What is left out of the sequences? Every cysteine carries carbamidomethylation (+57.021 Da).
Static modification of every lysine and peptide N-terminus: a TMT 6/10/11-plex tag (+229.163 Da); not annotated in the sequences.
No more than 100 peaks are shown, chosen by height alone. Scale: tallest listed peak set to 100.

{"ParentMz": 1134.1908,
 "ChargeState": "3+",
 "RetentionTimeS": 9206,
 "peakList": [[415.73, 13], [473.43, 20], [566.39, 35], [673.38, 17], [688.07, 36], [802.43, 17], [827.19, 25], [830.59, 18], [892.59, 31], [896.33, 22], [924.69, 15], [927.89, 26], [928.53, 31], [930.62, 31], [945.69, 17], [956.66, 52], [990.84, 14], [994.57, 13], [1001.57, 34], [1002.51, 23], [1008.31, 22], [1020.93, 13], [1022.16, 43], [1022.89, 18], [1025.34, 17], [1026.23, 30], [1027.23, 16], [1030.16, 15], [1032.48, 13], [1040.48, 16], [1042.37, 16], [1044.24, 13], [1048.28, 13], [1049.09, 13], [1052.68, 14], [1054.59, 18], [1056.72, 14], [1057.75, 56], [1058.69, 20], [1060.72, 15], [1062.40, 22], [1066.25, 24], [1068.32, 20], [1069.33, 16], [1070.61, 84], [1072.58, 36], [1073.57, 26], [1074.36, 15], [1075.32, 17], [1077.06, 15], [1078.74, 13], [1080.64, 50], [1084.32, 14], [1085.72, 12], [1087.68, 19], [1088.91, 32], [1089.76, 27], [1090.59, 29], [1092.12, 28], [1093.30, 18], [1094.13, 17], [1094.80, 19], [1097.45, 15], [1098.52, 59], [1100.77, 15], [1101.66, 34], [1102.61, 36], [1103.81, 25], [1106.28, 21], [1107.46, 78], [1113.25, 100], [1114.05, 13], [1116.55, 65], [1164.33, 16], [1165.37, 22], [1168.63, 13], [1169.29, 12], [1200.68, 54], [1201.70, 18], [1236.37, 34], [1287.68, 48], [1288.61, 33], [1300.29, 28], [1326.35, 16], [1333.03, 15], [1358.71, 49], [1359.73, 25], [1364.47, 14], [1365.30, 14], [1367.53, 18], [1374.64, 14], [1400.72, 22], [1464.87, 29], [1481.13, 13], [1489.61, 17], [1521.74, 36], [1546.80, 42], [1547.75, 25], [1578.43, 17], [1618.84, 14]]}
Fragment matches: y(6) 673.38, y(7) +E 802.43, y(8) +Q 930.62, y(9) +A 1001.57, y(10) +A 1072.58, y(11) +Q 1200.68, y(12) +S 1287.68, y(13) +A 1358.71, y(15) +GM 1546.80, b(3) +KQD 830.59, b(4) +D 945.69, b(6) 2+ +AD 566.39, b(8) 2+ +QD 688.07, b(9) +M(+15.99) 1521.74, b(10) 2+ +M 827.19, b(11) 2+ +M 892.59, b(13) 2+ +AG 956.66, b(14) 2+ +M 1022.16, b(15) 2+ +A 1057.75, b(17) 2+ +SQ 1165.37, b(19) 2+ +AA 1236.37, b(20) 2+ +Q 1300.29, b(23) 2+ +EAE 1464.87, b(25) 2+ +LN 1578.43, y(10)-H2O 1054.59, b(16)-H2O 2+ 1092.12, y(4) or b(4) 2+ 473.43, y(9) M+1 1002.51, y(10) M+1 1073.57, y(11) M+1 1201.70, y(12) M+1 1288.61, y(13) M+1 1359.73, y(15) M+1 1547.75
Best hit: KQDDADQDM(+15.99)MMAGMASQAAQEAELNAR, probability 45%; alternatively KQDDADQDMM(+15.99)MAGMASQAAQEAELNAR, probability 35%; alternatively KQDDADQDMMM(+15.99)AGMASQAAQEAELNAR, probability 15%
The doubt is over which residue is modified.
Protein: Laminin subunit gamma-1 (Lamc1, P02468) | Protein's organism: Mus musculus | Observed mass: 3399.551 Da

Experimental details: Origin (species): Mus musculus. The study tests whether alternative complement pathway factor B (Cfb) is needed for sub-RPE deposit formation in Efemp1 R345W knock-in mice, a model with features of age-related macular degeneration. Eye proteomes from aged mice of different genotypes were compared by TMT11 multiplexed quantitative proteomics. All runs are fractions of one pooled labelled sample. The peptides come from proteins digested with trypsin. Fragmentation: CID; instrument: Orbitrap Fusion Lumos. Low-resolution MS/MS; allow 0.5 m/z on fragment masses.